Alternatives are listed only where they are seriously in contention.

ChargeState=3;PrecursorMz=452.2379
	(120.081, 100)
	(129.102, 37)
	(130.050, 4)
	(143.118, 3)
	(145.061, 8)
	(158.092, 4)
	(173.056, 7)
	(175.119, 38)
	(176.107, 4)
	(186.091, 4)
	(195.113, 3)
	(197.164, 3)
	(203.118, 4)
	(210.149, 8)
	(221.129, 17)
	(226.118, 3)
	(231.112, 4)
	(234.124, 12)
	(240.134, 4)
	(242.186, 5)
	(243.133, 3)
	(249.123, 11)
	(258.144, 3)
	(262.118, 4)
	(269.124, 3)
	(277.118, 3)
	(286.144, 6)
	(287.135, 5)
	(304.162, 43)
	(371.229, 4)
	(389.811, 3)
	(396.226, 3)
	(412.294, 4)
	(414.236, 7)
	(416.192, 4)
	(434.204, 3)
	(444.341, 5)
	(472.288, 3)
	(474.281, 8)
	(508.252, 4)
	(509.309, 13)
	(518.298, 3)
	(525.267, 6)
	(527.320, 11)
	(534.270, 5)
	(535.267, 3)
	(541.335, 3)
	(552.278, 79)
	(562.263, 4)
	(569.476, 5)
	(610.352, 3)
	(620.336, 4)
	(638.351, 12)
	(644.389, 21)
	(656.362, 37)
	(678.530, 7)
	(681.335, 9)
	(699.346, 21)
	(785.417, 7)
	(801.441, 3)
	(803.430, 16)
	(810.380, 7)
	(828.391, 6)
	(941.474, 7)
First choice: N(+0.98)GLKIEFTFER
Certainty: high, 99%
Modified residues: deamidation on N1
Elemental formula: C62H95N15O19
Monoisotopic mass: 1353.6929 Da
Precursor error: -0.7 ppm
Explained intensity: 74%
Backbone bonds with an ion: 9 of 10
Protein: AP-1 complex subunit gamma-1 (AP1G1, O43747)
Protein positions: 713-723
Measured neutral mass: 1353.692 Da
Ions assigned:
	(120.081, 100) imm(F)
	(129.102, 37) none
	(130.050, 4) none
	(143.118, 3) none
	(145.061, 8) a2
	(158.092, 4) y1-NH3
	(173.056, 7) b2
	(175.119, 38) y1
	(176.107, 4) none
	(186.091, 4) none
	(195.113, 3) none
	(197.164, 3) none
	(203.118, 4) none
	(210.149, 8) none
	(221.129, 17) internal-FT-CO
	(226.118, 3) y3^2
	(231.112, 4) internal-FT-H2O
	(234.124, 12) none
	(240.134, 4) none
	(242.186, 5) internal-LK
	(243.133, 3) internal-IE
	(249.123, 11) internal-FT
	(258.144, 3) a3
	(262.118, 4) none
	(269.124, 3) none
	(277.118, 3) internal-EF
	(286.144, 6) none
	(287.135, 5) y2-NH3
	(304.162, 43) y2
	(371.229, 4) internal-KIE
	(389.811, 3) none
	(396.226, 3) b4-H2O
	(412.294, 4) internal-GLKI
	(414.236, 7) b4
	(416.192, 4) none
	(434.204, 3) y3-NH3
	(444.341, 5) none
	(472.288, 3) none
	(474.281, 8) none
	(508.252, 4) none
	(509.309, 13) b5-H2O
	(518.298, 3) internal-KIEF
	(525.267, 6) none
	(527.320, 11) b5
	(534.270, 5) y4-H2O
	(535.267, 3) none
	(541.335, 3) none
	(552.278, 79) y4
	(562.263, 4) none
	(569.476, 5) none
	(610.352, 3) none
	(620.336, 4) y10^2
	(638.351, 12) b6-H2O
	(644.389, 21) none
	(656.362, 37) b6
	(678.530, 7) none
	(681.335, 9) y5-H2O
	(699.346, 21) y5
	(785.417, 7) b7-H2O
	(801.441, 3) none
	(803.430, 16) b7
	(810.380, 7) y6-H2O
	(828.391, 6) y6
	(941.474, 7) y7

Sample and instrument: The biological source of the sample is Homo sapiens. Peptides were produced with trypsin as the protease. Dissociation method: HCD.